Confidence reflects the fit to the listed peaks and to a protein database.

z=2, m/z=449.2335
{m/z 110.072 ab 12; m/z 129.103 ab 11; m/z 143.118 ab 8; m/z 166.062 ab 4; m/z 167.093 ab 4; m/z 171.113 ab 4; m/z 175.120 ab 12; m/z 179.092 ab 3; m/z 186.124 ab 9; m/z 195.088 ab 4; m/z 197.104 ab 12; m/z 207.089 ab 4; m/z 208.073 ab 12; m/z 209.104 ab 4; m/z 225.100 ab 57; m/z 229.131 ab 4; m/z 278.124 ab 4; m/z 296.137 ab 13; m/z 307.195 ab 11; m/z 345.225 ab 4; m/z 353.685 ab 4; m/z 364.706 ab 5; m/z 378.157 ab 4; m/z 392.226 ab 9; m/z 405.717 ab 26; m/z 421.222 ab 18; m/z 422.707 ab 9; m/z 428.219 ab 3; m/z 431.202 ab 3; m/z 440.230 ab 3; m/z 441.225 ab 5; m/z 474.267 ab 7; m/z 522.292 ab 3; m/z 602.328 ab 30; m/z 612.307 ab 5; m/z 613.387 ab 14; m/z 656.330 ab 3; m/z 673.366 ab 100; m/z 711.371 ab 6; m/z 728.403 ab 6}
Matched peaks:
110.072: Imm-H
143.118: int VA-CO
171.113: int VA
175.120: y1
197.104: a2
207.089: b2-H2O
209.104: int HA
225.100: b2
229.131: y2-NH3
278.124: b3-H2O
296.137: b3
345.225: y3
405.717: y7++
428.219: int AQEV
440.230: precursor-H2O++
474.267: y4
602.328: y5
673.366: y6
Top candidate: SHAQEVAR
Est. probability: 0.99
Close rivals: none
Modifications: none
Chemical formula: C36H60N14O13
Calculated monoisotopic mass: 896.4464 Da
Mass error: +6.7 ppm
Backbone bonds with an ion: 6 of 7
Protein: ATP synthase gamma chain (atpG, A0A1M6HNZ6)
Location: 144-151
Order taken from the database: V6-A7

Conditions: Organism: Desulfofundulus sp. TPOSR. Cell pellets sonicated in Tris-HCl, reduced (DTT), denatured (urea), alkylated (acrylamide), protein aggregation capture on magnetic beads, trypsin digestion, C8 cleanup; nanoLC C18 50 min gradient, Orbitrap Exploris 480 MS/MS, label-free quantification. Sample details: strain: TPOSR (DSM 110707); genome: GCF_011393055.1; material: cells; treatment: methanol (20 mM) as electron donor; time: mid-exponential phase. Proteins were cut into peptides with trypsin. Acquisition details: instrument Orbitrap Exploris 480, fragmentation HCD.